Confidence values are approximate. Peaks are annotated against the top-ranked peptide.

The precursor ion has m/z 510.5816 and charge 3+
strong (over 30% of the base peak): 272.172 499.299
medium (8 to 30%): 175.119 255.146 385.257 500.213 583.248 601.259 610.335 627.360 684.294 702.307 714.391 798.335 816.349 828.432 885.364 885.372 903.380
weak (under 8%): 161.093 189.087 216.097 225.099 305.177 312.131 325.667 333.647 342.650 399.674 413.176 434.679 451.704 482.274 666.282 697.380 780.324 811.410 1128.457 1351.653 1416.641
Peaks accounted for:
175.119: y1
272.172: y2
385.257: y3
499.299: y4
627.360: y5
714.391: y6
828.432: y7
189.087: b2
413.176: b4
500.213: b5
601.259: b6
702.307: b7
816.349: b8
903.380: b9
255.146: y2-NH3
482.274: y4-NH3
610.335: y5-NH3
811.410: y7-NH3
583.248: b6-H2O
684.294: b7-H2O
342.650: b7-H2O(2+)
798.335: b8-H2O
399.674: b8-H2O(2+)
885.372: b9-H2O
1128.457: b11-NH3
161.093: a2
216.097: TN internal
225.099: SH internal
312.131: SSH internal
Possible identities:
1. TSSHSTTNSQNLPR - 99%
Chemical formula: C60H100N22O25 | Calculated monoisotopic mass: 1528.7230 Da | Share of listed intensity explained: 89% | From protein: Carnitine O-acetyltransferase (LOC113501564, A0A7E5WDR2) | Peptide ends: one end was not made by the enzyme

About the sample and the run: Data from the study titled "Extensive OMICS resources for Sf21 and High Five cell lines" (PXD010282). The study's record names Spodoptera frugiperda and Trichoplusia ni. Sample conditions: strain: High Five; material: cells; extract: tryptic peptides, high pH reversed-phase prefractionated; method: MaxQuant Andromeda peak list, HCD FTMS. The sample was digested using trypsin. Note that fragments of known charge are reported as if singly charged.